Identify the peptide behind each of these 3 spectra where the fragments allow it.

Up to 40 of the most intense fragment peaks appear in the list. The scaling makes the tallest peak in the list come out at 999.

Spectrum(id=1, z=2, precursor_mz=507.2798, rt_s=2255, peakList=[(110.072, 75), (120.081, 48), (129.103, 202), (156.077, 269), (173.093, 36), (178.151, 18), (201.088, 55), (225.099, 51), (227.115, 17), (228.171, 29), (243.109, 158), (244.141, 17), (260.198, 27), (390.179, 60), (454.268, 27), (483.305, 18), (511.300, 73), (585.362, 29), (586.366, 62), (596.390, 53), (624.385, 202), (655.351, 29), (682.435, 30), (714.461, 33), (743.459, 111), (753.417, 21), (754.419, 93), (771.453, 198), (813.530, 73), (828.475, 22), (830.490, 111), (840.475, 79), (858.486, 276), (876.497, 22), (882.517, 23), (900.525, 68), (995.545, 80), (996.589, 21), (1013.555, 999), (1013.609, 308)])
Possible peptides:
* SRAPVIFSH	0.99
PTMs: none
Theoretical neutral mass: 1012.5454 Da
Intensity explained: 71%
Observed mass: 1012.545 Da
Ion assignments: {"110.07": "H immonium", "120.08": "F immonium", "156.08": "y1", "225.10": "y2-H2O", "227.12": "b2-NH3", "243.11": "y2", "244.14": "b2", "390.18": "y3", "483.31": "a5", "511.30": "b5", "596.39": "a6", "624.39": "b6", "743.46": "a7", "754.42": "b7-NH3", "771.45": "b7", "830.49": "a8", "840.48": "b8-H2O", "858.49": "b8", "1013.56": "precursor"}

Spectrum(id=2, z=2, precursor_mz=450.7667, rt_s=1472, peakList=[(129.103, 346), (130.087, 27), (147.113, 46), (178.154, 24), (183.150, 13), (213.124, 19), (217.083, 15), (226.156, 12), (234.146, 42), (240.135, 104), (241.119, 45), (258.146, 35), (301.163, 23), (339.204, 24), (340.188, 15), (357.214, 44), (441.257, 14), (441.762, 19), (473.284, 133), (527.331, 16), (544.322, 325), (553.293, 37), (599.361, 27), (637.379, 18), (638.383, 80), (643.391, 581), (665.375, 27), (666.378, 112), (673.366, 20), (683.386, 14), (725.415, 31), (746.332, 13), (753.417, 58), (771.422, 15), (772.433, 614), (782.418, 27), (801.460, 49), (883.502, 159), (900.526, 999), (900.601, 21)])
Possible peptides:
* KEVAGARAV	0.75
* KEVAGLRQ	0.20
Observed mass: 899.519 Da
Ion assignments (best match): {"240.14": "b2-H2O", "241.12": "b2-NH3", "258.15": "b2", "339.20": "b3-H2O", "340.19": "b3-NH3", "357.21": "b3", "441.76": "precursor-H2O 2+", "473.28": "y5", "544.32": "y6", "643.39": "y7", "772.43": "y8", "900.53": "precursor"}

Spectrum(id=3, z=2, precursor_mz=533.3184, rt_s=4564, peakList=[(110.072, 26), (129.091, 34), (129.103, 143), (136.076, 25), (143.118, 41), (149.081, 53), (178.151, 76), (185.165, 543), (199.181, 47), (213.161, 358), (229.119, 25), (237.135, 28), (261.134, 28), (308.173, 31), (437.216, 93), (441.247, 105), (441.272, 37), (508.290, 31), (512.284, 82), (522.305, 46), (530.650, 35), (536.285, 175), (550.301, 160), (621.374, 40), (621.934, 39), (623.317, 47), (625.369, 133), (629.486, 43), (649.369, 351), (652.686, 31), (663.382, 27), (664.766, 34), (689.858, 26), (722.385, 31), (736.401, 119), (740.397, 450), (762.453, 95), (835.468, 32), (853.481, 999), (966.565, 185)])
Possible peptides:
* VLIDLAHVSV	0.99
PTMs: none
Theoretical neutral mass: 1064.6230 Da
Intensity explained: 66%
Observed mass: 1064.622 Da
Ion assignments: {"110.07": "H immonium", "185.17": "a2", "213.16": "b2", "229.12": "internal ID", "237.14": "internal HV", "308.17": "internal AHV", "437.22": "internal DLAH", "441.25": "y4", "441.27": "b4", "512.28": "y5", "625.37": "y6", "722.39": "y7-H2O", "740.40": "y7", "762.45": "b7", "835.47": "y8-H2O", "853.48": "y8", "966.57": "y9"}

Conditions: Species of origin: Homo sapiens. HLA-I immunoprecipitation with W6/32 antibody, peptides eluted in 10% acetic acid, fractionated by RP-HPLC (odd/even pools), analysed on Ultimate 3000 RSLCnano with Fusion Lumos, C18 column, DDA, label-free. Experimental condition: strain: ECN90 beta-cell line; material: pancreatic beta cells; treatment: interferon-alpha; fraction: odd HPLC fractions pool. No protease was used to prepare these peptides.